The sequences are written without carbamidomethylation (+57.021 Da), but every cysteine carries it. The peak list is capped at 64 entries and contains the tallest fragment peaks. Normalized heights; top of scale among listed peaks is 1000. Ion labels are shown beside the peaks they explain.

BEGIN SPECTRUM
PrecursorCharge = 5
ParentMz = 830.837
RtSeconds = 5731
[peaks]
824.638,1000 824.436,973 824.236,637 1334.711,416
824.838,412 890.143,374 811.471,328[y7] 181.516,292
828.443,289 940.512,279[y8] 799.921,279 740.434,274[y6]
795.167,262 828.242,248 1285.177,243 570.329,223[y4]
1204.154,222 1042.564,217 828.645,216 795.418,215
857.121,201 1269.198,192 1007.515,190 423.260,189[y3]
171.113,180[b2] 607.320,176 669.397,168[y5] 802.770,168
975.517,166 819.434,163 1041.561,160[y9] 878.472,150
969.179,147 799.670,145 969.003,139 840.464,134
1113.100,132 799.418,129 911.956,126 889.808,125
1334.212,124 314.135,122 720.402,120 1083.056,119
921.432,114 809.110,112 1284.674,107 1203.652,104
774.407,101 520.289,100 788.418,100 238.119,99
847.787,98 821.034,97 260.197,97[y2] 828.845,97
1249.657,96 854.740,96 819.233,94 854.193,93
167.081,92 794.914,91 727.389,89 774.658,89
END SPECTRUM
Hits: {"AVVEGELDKICHEILDLLDKYLVPSASTTEAAVFYLK": "probable"}
Modified residues: only the fixed ones
Formula: C189H301N43O59S
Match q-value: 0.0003
Measured neutral mass: 4149.149 Da

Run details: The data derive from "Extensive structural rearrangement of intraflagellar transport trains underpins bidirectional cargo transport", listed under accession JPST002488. Sample species: Chlamydomonas reinhardtii. Deciliated cilia cross-linked in situ with 1 mM DSSO, acetone precipitated, reduced, alkylated, digested with trypsin/LysC, C18 desalted, fractionated by Superdex 30 size exclusion chromatography; Orbitrap Eclipse LC-MS with FAIMS at several compensation voltages. The protease here was trypsin. Spectrometer: Orbitrap Eclipse.